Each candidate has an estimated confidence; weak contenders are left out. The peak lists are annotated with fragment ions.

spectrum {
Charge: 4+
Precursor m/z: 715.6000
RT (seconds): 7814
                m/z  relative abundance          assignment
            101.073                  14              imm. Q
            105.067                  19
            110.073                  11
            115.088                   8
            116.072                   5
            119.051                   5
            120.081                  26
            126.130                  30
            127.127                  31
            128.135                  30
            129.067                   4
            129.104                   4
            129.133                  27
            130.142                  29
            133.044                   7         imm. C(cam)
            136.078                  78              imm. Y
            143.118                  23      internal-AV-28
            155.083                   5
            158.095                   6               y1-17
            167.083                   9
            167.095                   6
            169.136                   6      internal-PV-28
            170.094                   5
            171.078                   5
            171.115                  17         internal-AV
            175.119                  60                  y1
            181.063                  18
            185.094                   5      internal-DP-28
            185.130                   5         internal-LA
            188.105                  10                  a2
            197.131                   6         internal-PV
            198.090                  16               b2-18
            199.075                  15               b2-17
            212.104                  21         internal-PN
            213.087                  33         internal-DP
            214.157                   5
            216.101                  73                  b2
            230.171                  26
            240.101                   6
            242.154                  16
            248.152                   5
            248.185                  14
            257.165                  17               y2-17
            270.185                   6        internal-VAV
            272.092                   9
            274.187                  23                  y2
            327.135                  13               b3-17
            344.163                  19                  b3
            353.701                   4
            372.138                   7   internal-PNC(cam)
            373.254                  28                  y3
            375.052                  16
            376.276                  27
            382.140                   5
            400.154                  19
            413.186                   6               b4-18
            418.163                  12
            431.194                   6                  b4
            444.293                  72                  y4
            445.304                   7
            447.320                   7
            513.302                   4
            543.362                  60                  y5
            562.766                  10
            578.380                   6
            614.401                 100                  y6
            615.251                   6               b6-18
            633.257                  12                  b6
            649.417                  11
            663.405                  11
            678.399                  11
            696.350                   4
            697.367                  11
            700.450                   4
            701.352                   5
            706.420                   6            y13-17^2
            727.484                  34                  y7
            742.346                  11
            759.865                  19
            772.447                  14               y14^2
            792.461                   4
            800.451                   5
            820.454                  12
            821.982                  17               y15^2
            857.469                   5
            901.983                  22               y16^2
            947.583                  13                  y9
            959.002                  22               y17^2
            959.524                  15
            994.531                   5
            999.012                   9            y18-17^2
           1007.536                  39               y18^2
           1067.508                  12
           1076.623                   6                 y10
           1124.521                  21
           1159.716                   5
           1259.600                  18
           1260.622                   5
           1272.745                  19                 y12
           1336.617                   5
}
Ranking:
  SQQSSDPDPNC(cam)VDRPVEGYLAVAVVR at M+1 [probable]
Chemical formula: C120H192N36O43S
Calculated monoisotopic mass: 2857.3665 Da
Explained intensity: 59%
Bonds covered: 19 of 25
Protein: Lactotransferrin (LTF, P02788)
Protein positions: 436-461
Neutral mass: 2858.371 Da (M+1 peak)

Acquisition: Taxon: Homo sapiens. Recorded for this sample: material: induced sputum supernatant. The peptides come from proteins digested with trypsin. Fragmentation technique: HCD.